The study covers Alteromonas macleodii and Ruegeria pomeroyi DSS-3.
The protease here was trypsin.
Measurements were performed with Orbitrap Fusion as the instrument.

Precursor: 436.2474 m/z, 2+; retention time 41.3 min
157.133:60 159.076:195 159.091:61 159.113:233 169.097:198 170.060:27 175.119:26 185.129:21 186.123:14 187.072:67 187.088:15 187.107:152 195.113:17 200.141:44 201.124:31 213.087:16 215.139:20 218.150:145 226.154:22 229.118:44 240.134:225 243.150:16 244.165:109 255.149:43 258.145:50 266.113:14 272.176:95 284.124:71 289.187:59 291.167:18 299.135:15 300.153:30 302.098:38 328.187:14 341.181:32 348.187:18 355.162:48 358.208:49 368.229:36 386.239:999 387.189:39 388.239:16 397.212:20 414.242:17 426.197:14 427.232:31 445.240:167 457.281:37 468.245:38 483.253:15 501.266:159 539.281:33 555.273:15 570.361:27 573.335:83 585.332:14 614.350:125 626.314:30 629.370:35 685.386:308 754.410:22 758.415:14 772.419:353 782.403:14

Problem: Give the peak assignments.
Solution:
| m/z | ion |
|---|---|
| 218.150 | y2 |
| 289.187 | y3 |
| 386.239 | y4 |
| 501.266 | y5 |
| 614.350 | y6 |
| 685.386 | y7 |
| 772.419 | y8 |
| 187.107 | b2 |
| 258.145 | b3 |
| 200.141 | y2-H2O |
| 201.124 | y2-NH3 |
| 368.229 | y4-H2O |
| 483.253 | y5-H2O |
| 754.410 | y8-H2O |
| 169.097 | b2-H2O |
| 240.134 | b3-H2O |
| 468.245 | b5-H2O |
| 159.113 | a2 |
| 157.133 | internal AI-CO |
| 159.076 | internal SA |
| 185.129 | internal AI |
| 213.087 | internal DP |
| 229.118 | internal ID |
| 284.124 | internal DPA |
| 300.153 | internal AID |
| 355.162 | internal DPAA |
| 387.189 | internal SAID |

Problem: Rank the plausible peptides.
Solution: VSAIDPAAK (0.99)

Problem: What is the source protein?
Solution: Pyridine nucleotide-disulfide oxidoreductase family protein (SPO3737, Q5LM27, Ruegeria pomeroyi), residues 80 to 88.

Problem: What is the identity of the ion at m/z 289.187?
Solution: m/z: 289.187 | Ion: y3 | Description: the last 3 residues (AAK), charge 1+